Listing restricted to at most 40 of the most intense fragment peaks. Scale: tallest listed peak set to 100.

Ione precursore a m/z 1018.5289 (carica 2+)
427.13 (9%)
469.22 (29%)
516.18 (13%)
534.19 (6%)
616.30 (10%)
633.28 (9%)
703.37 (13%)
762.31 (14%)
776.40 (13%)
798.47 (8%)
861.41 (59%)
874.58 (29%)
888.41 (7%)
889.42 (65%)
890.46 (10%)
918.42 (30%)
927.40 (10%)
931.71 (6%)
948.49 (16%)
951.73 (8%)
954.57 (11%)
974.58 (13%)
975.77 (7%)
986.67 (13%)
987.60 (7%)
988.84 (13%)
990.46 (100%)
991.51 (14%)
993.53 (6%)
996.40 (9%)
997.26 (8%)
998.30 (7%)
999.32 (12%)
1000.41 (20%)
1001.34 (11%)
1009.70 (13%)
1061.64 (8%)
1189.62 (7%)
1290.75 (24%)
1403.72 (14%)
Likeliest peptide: (+42.01)-MDSSAVITQISK(+229.16)EEAR (prob. 99%)
Chemical formula: C82[13C]4H147N22[15N]O31S | Mass error: -1.3 ppm | Backbone bonds with an ion: 8 of 15 | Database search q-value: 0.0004 | Protein: Carboxy-terminal domain RNA polymerase II polypeptide A small phosphatase 1 (CTDSP1, Q9GZU7) | Protein positions: 1-16 | Organism: Homo sapiens | Observed mass: 2035.043 Da | Order not fixed by the main ion series: M1-D2, S3-A5, K12-R16
Peak assignments: 861.41 is y5 | 948.49 is y6 | 1061.64 is y7 | 1189.62 is y8 | 1290.75 is y9 | 1403.72 is y10 | 874.58 is y14 2+ | 534.19 is b5 | 633.28 is b6 | 516.18 is b5-H2O | 1009.70 is precursor-H2O 2+

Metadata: Sample: Homo sapiens. The sample: fraction: 17. The sample was digested using trypsin. Recorded with CID fragmentation (instrument: Orbitrap Fusion Lumos). Fragment m/z values are accurate only to about 0.5.